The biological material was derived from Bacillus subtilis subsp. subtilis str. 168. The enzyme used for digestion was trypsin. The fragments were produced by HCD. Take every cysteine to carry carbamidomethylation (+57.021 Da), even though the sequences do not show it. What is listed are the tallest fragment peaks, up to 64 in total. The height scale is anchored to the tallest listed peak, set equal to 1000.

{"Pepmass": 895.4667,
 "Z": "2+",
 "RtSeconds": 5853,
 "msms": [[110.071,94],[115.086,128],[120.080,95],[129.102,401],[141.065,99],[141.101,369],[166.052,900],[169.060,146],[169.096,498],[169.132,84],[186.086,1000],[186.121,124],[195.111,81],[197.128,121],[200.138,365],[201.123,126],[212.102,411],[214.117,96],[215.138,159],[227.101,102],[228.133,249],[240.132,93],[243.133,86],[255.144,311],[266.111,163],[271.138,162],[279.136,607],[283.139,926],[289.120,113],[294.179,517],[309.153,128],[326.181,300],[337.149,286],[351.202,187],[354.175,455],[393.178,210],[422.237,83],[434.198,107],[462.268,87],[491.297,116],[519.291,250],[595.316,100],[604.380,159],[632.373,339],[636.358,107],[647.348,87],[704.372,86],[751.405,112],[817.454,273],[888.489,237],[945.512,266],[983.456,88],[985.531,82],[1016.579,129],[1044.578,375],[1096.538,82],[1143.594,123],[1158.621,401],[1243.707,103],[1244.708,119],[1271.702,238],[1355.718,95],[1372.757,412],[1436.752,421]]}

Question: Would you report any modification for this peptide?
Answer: Yes, namely oxidation on M19.

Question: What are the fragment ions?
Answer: 166.052: y1 +M(ox), 279.136: y2 +I, 393.178: y3 +N, 1436.752: y15, 186.086: b2 +AN, 283.139: b3 +P, 354.175: b4 +A, 647.348: b7 +PPV, 704.372: b8 +G, 215.138: y2-CH4SO, 1372.757: y15-CH4SO, 169.060: b2-NH3, 266.111: b3-NH3, 337.149: b4-NH3, 434.198: b5-NH3, 255.144: a3, 326.181: a4, 228.133: int AGV, 271.138: int GVN, 294.179: int PPV, 351.202: int PPVG, 422.237: int PVGPA, 462.268: int PAPPV, 519.291: int PAPPVG

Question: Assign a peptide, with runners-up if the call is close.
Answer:
1. ANPAPPVGPALGQAGVNIM(ox), probability 99%

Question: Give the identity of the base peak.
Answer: That's b2 at m/z 186.086, in other words the first 2 residues (AN), charge 1+.

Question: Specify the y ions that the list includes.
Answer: y1, y2, y3 and y15.

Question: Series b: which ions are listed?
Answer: b2, b3, b4, b7 and b8.

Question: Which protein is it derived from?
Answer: Large ribosomal subunit protein uL11 (rplK, Q06796), residues 18 to 36.